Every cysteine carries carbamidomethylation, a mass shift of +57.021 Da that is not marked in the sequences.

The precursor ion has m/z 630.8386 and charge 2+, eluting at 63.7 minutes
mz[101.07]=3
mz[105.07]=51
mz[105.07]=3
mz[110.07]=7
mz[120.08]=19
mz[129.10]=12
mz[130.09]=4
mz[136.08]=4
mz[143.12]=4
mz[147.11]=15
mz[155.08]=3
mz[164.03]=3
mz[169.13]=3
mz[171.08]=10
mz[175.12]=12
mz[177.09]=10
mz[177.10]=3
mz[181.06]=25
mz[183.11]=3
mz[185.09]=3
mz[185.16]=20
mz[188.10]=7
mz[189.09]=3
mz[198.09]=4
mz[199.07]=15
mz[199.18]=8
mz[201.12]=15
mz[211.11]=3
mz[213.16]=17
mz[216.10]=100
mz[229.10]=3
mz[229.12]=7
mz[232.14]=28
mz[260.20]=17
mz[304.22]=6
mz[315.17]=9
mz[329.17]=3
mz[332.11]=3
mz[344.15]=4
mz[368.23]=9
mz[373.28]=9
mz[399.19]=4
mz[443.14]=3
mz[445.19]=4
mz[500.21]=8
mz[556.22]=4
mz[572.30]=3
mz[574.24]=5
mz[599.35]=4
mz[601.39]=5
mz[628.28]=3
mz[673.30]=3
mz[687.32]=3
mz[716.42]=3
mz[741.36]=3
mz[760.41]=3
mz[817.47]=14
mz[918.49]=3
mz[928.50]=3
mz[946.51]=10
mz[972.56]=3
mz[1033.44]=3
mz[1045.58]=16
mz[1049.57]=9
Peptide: SQVETDDLILK [secure, 99%]
Modified residues: none
Theoretical neutral mass: 1259.6609 Da
Precursor mass error: +1.4 ppm
Matched intensity: 42%
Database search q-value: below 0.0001
Protein match: Aquaporin-4 (AQP4, P55087)
Residues whose order the peaks leave open: S1-Q2, D7-L8
Labelled peaks: 101.07 immonium Q | 129.10 y1-18 | 130.09 y1-17 | 147.11 y1 | 188.10 a2 | 198.09 b2-18 | 199.07 b2-17 | 216.10 b2 | 260.20 y2 | 315.17 b3 | 332.11 internal TDD | 344.15 internal DDL | 373.28 y3 | 445.19 internal VETD | 601.39 y5 | 716.42 y6 | 817.47 y7 | 928.50 y8-18 | 946.51 y8 | 1045.58 y9

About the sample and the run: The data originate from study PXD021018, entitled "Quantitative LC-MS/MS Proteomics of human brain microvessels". The origin of the sample is Homo sapiens. Experimental condition: material: brain microvessels; extract: tryptic peptides (FASP). The digesting enzyme was trypsin. The fragmentation method was HCD, and the measurements were made on Q Exactive HF.